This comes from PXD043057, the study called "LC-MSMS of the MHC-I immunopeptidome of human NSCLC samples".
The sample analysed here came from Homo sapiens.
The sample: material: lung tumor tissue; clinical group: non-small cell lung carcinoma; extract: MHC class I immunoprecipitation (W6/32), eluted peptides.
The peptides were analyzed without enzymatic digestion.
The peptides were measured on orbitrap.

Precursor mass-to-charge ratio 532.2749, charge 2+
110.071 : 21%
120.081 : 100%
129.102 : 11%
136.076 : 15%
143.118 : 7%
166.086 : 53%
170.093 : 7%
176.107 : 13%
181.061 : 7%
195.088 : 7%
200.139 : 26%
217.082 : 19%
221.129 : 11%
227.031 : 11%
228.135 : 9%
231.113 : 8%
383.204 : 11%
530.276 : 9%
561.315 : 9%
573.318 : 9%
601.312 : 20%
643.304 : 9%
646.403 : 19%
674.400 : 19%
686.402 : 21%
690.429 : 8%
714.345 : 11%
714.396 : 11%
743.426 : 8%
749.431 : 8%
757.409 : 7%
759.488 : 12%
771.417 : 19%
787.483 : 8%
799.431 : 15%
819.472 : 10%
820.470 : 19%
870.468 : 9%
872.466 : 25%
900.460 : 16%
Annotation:
ion	m/z
Imm-F	120.081
y1+	166.086
a2+	217.082
b6+	714.345
y7+	819.472
b5+	643.304
y6+	690.429
Assignment: DEELRALAF
Est. probability: 0.99
Runners-up: n/a
Modified residues: none | Mass error: +0.6 ppm | Explained intensity: 33% | Bonds covered: 5 of 8 | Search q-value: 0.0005 | Source protein: Protein furry homolog-like (FRYL, O94915) | Position in protein: 589-597 | Organism: Homo sapiens | Residues the ladder does not order: D1-E2, L4-R5, L7-A8